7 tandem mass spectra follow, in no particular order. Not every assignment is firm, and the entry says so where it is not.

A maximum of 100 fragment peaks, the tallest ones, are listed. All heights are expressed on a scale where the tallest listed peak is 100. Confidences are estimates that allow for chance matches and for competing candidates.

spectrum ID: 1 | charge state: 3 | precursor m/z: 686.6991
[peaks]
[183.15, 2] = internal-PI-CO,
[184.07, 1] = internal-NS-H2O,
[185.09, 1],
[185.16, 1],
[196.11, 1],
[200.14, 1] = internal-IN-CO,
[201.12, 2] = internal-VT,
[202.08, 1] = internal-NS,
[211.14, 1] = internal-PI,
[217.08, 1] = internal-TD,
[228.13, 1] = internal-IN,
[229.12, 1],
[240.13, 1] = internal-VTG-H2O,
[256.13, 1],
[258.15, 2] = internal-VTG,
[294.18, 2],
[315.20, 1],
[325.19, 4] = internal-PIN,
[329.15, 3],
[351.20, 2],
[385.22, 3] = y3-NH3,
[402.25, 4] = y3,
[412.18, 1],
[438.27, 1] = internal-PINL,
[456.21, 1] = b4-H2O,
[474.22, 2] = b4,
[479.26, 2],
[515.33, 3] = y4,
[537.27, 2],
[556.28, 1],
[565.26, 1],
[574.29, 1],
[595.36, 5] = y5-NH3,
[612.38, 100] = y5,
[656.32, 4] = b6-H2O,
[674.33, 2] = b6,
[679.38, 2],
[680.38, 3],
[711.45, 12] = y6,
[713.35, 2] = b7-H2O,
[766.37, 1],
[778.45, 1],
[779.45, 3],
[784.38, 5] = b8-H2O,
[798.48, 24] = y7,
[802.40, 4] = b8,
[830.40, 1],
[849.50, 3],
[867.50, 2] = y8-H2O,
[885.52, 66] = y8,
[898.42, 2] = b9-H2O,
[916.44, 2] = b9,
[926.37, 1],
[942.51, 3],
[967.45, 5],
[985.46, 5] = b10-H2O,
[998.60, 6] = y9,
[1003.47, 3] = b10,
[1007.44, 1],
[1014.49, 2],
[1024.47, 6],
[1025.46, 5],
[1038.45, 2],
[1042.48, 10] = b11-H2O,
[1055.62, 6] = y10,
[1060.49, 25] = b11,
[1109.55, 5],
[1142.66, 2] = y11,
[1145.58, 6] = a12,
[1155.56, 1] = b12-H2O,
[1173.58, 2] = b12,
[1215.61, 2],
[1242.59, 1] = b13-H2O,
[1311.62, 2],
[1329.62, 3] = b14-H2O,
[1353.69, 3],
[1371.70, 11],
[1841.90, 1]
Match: ETDKVTGANSGISSVPINLR 0.99
Formula: C86H148N26O32
Cleavages seen: 12 of 19
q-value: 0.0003
Neutral mass: 2057.075 Da

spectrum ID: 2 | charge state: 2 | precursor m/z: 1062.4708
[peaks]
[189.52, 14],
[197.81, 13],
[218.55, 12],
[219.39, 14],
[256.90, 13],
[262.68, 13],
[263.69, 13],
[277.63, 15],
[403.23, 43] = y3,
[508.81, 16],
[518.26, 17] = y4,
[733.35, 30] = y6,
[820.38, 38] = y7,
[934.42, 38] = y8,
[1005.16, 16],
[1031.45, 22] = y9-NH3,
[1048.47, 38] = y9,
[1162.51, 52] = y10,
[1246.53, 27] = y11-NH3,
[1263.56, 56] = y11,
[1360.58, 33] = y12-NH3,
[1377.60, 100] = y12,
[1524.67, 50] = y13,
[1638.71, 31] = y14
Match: GSINNNFNTNNNSNTDLDR 0.99
Formula: C83H130N30O36
Cleavages seen: 11 of 18
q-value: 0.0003
Neutral mass: 2122.927 Da

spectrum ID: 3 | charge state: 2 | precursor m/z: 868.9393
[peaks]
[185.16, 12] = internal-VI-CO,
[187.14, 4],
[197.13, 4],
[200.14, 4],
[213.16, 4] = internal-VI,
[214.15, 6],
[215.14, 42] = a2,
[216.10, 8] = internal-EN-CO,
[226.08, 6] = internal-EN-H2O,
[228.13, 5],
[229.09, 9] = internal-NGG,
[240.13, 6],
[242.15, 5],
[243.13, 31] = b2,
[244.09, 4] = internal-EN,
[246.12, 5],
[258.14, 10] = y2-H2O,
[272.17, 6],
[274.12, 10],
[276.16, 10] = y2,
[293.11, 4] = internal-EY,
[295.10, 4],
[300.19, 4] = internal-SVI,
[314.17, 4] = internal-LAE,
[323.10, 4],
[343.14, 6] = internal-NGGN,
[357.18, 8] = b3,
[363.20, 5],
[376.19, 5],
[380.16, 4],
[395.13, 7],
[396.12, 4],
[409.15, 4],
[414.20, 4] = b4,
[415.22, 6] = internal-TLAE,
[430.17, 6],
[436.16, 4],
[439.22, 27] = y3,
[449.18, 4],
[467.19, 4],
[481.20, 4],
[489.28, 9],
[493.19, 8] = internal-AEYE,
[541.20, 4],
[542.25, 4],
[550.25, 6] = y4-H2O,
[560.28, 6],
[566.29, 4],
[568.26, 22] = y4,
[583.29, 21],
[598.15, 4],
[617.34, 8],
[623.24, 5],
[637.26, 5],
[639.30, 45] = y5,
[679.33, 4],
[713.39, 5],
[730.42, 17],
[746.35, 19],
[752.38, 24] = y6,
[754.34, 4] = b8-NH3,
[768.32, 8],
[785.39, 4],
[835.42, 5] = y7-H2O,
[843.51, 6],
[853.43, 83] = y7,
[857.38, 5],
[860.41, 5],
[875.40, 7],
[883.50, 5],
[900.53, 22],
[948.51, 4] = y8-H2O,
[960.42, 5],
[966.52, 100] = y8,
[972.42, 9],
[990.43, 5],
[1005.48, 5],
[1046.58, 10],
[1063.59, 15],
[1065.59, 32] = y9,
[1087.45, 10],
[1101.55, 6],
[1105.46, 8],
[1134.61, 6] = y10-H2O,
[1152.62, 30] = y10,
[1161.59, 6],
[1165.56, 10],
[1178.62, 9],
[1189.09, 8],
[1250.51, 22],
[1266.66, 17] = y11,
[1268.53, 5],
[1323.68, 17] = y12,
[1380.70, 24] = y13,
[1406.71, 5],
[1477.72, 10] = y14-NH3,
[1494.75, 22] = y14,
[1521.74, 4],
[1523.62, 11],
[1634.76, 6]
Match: IENGGNSVITLAEYEK 0.99
Formula: C75H121N19O28
Cleavages seen: 13 of 15
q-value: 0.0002
Neutral mass: 1735.864 Da

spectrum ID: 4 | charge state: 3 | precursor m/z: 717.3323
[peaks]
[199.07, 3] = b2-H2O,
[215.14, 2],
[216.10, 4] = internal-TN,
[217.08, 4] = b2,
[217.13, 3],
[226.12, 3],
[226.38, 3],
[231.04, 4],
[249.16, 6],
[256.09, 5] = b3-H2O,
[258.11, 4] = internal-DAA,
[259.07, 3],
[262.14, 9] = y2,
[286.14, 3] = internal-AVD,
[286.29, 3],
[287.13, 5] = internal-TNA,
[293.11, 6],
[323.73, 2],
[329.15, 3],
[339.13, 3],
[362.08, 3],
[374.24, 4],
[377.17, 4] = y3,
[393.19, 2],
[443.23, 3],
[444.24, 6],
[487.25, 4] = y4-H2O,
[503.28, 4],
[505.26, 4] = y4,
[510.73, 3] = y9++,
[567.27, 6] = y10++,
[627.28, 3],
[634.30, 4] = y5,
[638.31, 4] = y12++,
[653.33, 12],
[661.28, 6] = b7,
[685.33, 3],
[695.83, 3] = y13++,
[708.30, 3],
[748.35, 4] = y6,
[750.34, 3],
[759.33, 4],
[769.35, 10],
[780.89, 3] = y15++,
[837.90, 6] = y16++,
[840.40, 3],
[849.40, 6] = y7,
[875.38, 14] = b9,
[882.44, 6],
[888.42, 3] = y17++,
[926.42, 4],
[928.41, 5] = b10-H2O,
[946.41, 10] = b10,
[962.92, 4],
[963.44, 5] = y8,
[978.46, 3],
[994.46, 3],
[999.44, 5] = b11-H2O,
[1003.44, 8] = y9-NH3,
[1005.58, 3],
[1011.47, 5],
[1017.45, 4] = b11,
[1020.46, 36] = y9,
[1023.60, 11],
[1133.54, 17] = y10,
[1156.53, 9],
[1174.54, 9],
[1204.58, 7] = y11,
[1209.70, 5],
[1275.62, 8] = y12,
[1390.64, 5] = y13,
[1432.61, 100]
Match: TDGTTNAVDAALGNTNEKDDK 0.99
Formula: C85H140N26O39
Cleavages seen: 17 of 20
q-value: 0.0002
Neutral mass: 2148.975 Da

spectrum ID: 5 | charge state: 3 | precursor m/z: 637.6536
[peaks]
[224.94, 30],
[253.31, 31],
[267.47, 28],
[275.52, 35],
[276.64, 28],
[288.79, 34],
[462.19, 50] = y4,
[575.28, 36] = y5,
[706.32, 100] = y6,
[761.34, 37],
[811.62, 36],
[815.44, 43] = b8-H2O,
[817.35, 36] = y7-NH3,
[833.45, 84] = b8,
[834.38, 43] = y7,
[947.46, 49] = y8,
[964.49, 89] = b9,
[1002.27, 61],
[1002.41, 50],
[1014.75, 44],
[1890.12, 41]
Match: AHPDVLTVMLQMLDDGR 0.90
Formula: C81H135N23O26S2
Cleavages seen: 6 of 16
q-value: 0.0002
Neutral mass: 1909.939 Da

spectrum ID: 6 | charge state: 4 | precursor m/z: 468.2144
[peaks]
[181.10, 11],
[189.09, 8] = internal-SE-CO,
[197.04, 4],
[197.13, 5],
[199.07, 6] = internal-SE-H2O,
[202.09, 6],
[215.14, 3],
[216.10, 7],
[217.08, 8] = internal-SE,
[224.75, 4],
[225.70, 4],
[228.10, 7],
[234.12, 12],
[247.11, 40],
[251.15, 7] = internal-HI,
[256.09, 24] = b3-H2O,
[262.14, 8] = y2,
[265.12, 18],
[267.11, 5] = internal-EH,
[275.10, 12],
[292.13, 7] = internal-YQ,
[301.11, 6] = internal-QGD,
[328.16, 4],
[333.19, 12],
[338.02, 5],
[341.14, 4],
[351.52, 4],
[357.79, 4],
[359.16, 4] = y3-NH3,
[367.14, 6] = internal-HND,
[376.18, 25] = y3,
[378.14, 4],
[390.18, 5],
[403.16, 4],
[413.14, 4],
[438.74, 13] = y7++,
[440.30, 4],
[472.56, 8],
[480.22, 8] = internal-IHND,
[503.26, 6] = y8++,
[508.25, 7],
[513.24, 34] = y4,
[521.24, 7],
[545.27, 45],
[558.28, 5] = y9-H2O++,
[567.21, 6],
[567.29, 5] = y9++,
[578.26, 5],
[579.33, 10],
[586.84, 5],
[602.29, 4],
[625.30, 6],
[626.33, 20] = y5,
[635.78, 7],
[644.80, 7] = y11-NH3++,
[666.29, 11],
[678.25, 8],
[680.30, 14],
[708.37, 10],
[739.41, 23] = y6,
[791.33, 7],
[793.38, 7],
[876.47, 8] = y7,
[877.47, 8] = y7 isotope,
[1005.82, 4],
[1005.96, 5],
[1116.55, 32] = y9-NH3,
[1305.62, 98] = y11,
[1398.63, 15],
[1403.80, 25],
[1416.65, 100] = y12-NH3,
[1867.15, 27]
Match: GSEYQGDQEHIIHNDK 0.99
Formula: C78H116N24O30
Cleavages seen: 9 of 15
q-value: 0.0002
Neutral mass: 1868.828 Da

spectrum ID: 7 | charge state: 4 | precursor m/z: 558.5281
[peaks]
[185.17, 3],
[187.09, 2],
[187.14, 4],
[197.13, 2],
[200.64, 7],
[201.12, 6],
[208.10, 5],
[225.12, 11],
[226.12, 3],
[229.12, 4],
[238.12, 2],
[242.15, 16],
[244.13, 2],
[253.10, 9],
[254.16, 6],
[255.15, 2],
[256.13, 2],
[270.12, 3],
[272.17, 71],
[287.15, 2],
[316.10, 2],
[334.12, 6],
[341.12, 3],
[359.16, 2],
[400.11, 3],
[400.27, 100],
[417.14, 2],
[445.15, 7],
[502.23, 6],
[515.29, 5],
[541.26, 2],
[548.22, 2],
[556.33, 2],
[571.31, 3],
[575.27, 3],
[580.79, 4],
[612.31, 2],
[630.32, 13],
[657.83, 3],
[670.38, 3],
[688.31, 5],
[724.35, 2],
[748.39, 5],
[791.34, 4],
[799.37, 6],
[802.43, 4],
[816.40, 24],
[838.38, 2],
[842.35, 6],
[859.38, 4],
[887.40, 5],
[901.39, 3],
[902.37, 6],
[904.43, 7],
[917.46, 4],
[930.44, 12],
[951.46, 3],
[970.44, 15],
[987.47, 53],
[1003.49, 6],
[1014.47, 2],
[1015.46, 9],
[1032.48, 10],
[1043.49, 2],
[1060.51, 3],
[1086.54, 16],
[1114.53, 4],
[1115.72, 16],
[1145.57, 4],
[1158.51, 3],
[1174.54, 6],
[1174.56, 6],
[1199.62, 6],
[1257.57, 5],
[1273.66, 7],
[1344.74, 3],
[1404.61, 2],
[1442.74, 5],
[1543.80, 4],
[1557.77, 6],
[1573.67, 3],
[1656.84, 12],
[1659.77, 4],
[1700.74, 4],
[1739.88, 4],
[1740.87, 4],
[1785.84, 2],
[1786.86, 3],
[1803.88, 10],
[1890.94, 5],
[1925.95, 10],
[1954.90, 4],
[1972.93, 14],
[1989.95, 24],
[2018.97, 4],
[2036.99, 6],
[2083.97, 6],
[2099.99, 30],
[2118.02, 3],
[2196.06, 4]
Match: none found
Neutral mass: 2230.083 Da

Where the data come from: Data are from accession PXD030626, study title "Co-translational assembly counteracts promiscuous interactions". Sample organism: Saccharomyces cerevisiae. The study asks whether structural motifs in yeast nucleoporins drive co-translational assembly of nuclear pore subcomplexes. Quantitative mass spectrometry of StrepII-tagged Nsp1 pull-downs compared complex composition between Nup57 wild-type and Nup57 mutant strains (alpha-beta domain deletion and CCS1 chimeras with Nup82). Digestion protease: trypsin. MS used: Orbitrap Fusion Lumos. Fragments with a clear isotope pattern were recalculated as singly charged ions.